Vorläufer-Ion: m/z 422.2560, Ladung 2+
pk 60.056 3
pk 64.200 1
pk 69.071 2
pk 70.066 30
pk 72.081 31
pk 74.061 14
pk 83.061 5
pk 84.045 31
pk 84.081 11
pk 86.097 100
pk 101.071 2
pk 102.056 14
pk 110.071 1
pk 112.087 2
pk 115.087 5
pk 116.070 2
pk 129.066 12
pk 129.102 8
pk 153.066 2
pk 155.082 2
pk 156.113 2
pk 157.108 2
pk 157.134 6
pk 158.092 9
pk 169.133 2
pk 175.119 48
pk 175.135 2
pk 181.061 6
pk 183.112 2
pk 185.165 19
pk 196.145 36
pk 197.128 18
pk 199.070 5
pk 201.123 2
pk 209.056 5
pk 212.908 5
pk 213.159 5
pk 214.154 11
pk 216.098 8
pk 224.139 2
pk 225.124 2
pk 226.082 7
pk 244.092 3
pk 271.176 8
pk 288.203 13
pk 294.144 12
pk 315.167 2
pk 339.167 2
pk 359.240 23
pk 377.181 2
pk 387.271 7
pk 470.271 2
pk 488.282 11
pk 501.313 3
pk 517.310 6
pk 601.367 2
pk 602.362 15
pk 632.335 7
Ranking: {"QITNVLR": "low", "QITNVIR": "low"}
The I/L forms fit the peaks equally well.
Precursor neutral mass: 842.497 Da
Assigned peaks (best match): immonium V = 72.08, immonium T = 74.06, immonium Q-NH3 = 84.05, immonium L/I = 86.10, a1 = 101.07, immonium R-NH3 = 112.09, y1-H2O = 157.11, y1-NH3 = 158.09, y1 = 175.12, internal VL-CO = 185.17, internal VL = 213.16, a2 = 214.15, internal TN = 216.10, b2-H2O = 224.14, b2-NH3 = 225.12, y2-NH3 = 271.18, y2 = 288.20, internal TNV = 315.17, y3 = 387.27, y4 = 501.31, y5 = 602.36

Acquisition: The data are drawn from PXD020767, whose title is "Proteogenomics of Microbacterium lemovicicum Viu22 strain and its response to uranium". Species sampled: Microbacterium sp. LEw-1055. The sample: strain: Viu22. Proteolytic enzyme: trypsin. Note that the instrument was Q Exactive HF.